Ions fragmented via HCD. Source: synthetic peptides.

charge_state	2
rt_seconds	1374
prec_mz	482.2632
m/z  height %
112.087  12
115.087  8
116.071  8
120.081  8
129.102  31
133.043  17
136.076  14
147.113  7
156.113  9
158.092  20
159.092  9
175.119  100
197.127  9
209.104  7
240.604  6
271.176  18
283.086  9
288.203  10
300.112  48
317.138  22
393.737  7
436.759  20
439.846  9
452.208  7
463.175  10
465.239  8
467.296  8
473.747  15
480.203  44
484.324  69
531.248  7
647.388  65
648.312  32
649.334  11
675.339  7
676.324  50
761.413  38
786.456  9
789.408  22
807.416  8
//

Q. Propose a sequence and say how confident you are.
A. C(cam)RYPVLR (prob. 0.90)

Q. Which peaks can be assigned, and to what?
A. 175.12 (y1) | 288.20 (y2) | 484.32 (y4) | 647.39 (y5) | 317.14 (b2) | 480.20 (b3) | 676.32 (b5) | 789.41 (b6) | 158.09 (y1-NH3) | 271.18 (y2-NH3) | 467.30 (y4-NH3) | 786.46 (y6-NH3) | 393.74 (y6-NH3(2+)) | 300.11 (b2-NH3) | 463.18 (b3-NH3) | 133.04 (a1) | 452.21 (a3) | 761.41 (a6) | 473.75 (p-NH3(2+)) | 197.13 (int PV) | 112.09 (R-NH3 immonium) | 136.08 (Y immonium)

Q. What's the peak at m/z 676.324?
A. The peak at m/z 676.324 is b5: the first 5 residues (CRYPV), charge 1+.

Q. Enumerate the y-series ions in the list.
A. y1, y2, y4 and y5.

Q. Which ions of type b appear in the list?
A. b2, b3, b5 and b6.